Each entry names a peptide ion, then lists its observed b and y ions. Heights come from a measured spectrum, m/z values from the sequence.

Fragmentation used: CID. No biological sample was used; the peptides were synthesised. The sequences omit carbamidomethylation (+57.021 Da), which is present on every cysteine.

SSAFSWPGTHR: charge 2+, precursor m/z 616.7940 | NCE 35
-----
175.071:1.0 "b2"
246.108:3.0 "b3"
312.178:4.0 "y2"
377.193:1.0 "y6++"
393.177:3.0 "b4"
413.226:2.0 "y3"
420.709:3.0 "y7++"
470.247:7.0 "y4"
480.209:5.0 "b5"
494.243:16.0 "y8++"
529.762:16.0 "y9++"
567.300:100.0 "y5"
573.278:7.0 "y10++"
666.288:6.0 "b6"
753.379:29.0 "y6"
763.341:1.0 "b7"
840.411:35.0 "y7"
921.410:2.0 "b9"
987.480:7.0 "y8"
1058.469:5.0 "b10"
-----

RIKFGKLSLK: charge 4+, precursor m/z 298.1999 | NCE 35
-----
130.602:11.8 "y2++"
147.113:11.8 "y1"
174.118:2.9 "y3++"
199.647:58.8 "b3++"
201.464:26.5 "b5+++"
230.660:8.8 "y4++"
244.162:5.9 "b6+++"
260.197:5.9 "y2"
264.837:61.8 "y7+++"
270.192:41.2 "b2"
273.182:14.7 "b4++"
281.857:5.9 "b7+++"
310.868:2.9 "b8+++"
323.218:29.4 "y6++"
347.229:20.6 "y3"
348.562:14.7 "b9+++"
365.740:41.2 "b6++"
396.753:100.0 "y7++"
398.287:32.3 "b3"
422.282:2.9 "b7++"
460.313:8.8 "y4"
460.800:2.9 "y8++"
-----

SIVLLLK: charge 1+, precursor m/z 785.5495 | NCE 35
-----
260.197:6.2 "y2"
300.192:53.1 "b3"
373.281:32.8 "y3"
413.276:100.0 "b4"
486.365:37.5 "y4"
526.360:98.4 "b5"
585.433:26.6 "y5"
639.444:21.9 "b6"
-----

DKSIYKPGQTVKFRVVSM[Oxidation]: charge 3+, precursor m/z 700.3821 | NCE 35
-----
244.129:5.0 "b2"
253.085:3.0 "y2"
331.161:3.0 "b3"
416.732:2.0 "b7++"
441.747:2.0 "y7++"
444.245:5.0 "b4"
445.243:2.0 "b8++"
491.281:2.0 "y8++"
541.805:2.0 "y9++"
559.796:2.0 "b10++"
605.834:2.0 "y10++"
607.309:11.0 "b5"
609.330:5.0 "b11++"
634.345:12.0 "y11++"
673.377:17.0 "b12++"
682.871:52.0 "y12++"
735.404:5.0 "b6"
746.919:21.0 "y13++"
754.392:16.0 "y6"
824.962:2.0 "b14++"
828.451:50.0 "y14++"
832.456:1.0 "b7"
874.496:3.0 "b15++"
882.487:14.0 "y7"
884.993:43.0 "y15++"
889.478:2.0 "b8"
924.031:14.0 "b16++"
928.509:100.0 "y16++"
967.547:8.0 "b17++"
981.555:4.0 "y8"
1082.603:3.0 "y9"
1118.584:1.0 "b10"
1217.652:1.0 "b11"
1364.735:5.0 "y12"
-----

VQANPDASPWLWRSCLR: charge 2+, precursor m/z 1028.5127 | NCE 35
-----
413.214:2.0 "b4"
535.266:5.0 "y4"
588.808:1.0 "y8++"
625.294:2.0 "b6"
637.335:3.0 "y9++"
680.851:4.0 "y10++"
696.331:3.0 "b7"
716.369:100.0 "y11++"
773.883:2.0 "y12++"
783.363:3.0 "b8"
822.409:10.0 "y13++"
877.446:6.0 "y6"
879.431:3.0 "y14++"
880.416:3.0 "b9"
884.915:2.0 "b15++"
914.949:5.0 "y15++"
941.457:5.0 "b16++"
978.979:5.0 "y16++"
990.530:3.0 "y7"
1179.579:2.0 "b11"
1273.662:3.0 "y9"
1360.694:2.0 "y10"
1431.731:6.0 "y11"
1521.760:3.0 "b13"
1608.792:2.0 "b14"
1643.811:2.0 "y13"
1768.822:2.0 "b15"
1881.906:4.0 "b16"
-----

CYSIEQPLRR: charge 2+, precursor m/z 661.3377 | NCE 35
-----
324.101:8.0 "b2"
331.220:2.0 "y2"
335.211:4.0 "y5++"
399.733:1.0 "y6++"
411.133:10.0 "b3"
444.304:1.0 "y3"
456.275:3.0 "y7++"
499.791:6.0 "y8++"
524.217:16.0 "b4"
541.357:6.0 "y4"
574.282:3.0 "b9++"
581.322:4.0 "y9++"
653.260:100.0 "b5"
669.415:7.0 "y5"
781.319:18.0 "b6"
798.458:2.0 "y6"
911.542:1.0 "y7"
991.455:1.0 "b8"
998.574:2.0 "y8"
1147.556:21.0 "b9"
-----

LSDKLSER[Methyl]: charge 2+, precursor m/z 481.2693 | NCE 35
-----
189.135:17.0 "y1"
201.123:7.0 "b2"
259.650:2.0 "y4++"
316.150:7.0 "b3"
318.177:7.0 "y2"
322.684:7.0 "b6++"
323.698:30.0 "y5++"
381.211:52.0 "y6++"
387.206:2.0 "b7++"
405.209:72.0 "y3"
424.727:90.0 "y7++"
444.245:21.0 "b4"
518.293:100.0 "y4"
557.329:21.0 "b5"
644.361:4.0 "b6"
646.388:28.0 "y5"
761.415:30.0 "y6"
773.404:14.0 "b7"
848.447:8.0 "y7"
-----

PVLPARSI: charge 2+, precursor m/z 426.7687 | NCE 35
-----
197.128:48.0 "b2"
272.166:2.0 "y5++"
310.213:43.0 "b3"
317.705:1.0 "b6++"
328.708:10.0 "y6++"
361.221:2.0 "b7++"
446.272:2.0 "y4"
543.325:100.0 "y5"
656.409:61.0 "y6"
755.477:3.0 "y7"
-----